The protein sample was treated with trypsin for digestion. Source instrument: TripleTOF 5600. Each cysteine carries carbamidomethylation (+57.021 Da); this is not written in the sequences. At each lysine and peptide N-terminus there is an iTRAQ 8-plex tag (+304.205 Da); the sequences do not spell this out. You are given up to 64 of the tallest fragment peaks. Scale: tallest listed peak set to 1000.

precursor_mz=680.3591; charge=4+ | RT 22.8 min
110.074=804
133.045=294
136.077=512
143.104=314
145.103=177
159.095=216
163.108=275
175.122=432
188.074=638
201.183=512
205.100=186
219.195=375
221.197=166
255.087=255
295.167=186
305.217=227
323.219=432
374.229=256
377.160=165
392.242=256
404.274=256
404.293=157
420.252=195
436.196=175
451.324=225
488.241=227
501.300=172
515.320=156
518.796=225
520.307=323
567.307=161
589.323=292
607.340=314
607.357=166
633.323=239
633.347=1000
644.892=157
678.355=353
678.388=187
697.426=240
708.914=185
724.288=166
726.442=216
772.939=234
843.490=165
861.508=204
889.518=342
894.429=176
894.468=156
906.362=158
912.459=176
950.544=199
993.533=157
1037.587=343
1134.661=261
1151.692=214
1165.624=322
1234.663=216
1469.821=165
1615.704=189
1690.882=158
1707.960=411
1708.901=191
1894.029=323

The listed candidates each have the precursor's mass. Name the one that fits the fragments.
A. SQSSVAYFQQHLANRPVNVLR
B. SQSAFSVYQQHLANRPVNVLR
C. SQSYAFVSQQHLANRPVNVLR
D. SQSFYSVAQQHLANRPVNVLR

The answer is B.

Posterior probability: 0.90
Fragment assignments:
110.074: imm. H
136.077: imm. Y
175.122: y1
392.242: b1
520.307: b2
589.323: b3-H2O
607.340: b3
644.892: y11^2
697.426: y6
708.914: y12^2
772.939: y13^2
894.468: b6-H2O
912.459: b6
950.544: y8-NH3
993.533: b7-H2O
1134.661: y10-NH3
1151.692: y10
1690.882: y14-NH3
1707.960: y14
1894.029: y16